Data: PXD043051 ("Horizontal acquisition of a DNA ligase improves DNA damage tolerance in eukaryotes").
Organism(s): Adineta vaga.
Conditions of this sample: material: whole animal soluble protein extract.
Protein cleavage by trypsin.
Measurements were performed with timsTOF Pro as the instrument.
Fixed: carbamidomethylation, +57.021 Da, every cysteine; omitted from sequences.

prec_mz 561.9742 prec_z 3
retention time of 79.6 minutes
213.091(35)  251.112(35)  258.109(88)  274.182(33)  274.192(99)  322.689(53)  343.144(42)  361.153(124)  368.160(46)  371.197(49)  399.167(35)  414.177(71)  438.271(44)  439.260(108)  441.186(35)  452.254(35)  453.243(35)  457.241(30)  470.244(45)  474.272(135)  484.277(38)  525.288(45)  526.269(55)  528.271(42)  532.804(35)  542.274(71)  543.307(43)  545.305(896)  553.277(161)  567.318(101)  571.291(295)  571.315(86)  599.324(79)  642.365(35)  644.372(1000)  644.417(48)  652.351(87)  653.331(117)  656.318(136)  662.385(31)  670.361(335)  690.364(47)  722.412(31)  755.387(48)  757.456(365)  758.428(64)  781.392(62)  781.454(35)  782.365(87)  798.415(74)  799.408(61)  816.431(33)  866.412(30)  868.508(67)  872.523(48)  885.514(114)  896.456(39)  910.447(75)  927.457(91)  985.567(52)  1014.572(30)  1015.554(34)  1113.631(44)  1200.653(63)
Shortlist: {"QMTPIVEQLVAAEVR": "confident, 99%"}
Chemical formula: C73H126N20O23S | Precursor error: -1.1 ppm | Bonds covered: 9 of 14 | Observed mass: 1682.901 Da
Explained peaks: internal EQ (258.109); y2 (274.192); y6++ (322.689); b3-H2O (343.144); b3 (361.153); b4-NH3 (441.186); y4-NH3 (457.241); y4 (474.272); y5-NH3 (528.271); y5 (545.305); b5-H2O (553.277); internal PIVEQ (567.318); b5 (571.291); a6 (642.365); y6 (644.372); b6-H2O (652.351); b6-NH3 (653.331); y12++ (662.385); b6 (670.361); y7 (757.456); b7-H2O (781.392); b7-NH3 (782.365); b7 (799.408); y8 (885.514); b8-NH3 (910.447); b8 (927.457); y9 (1014.572); y10 (1113.631)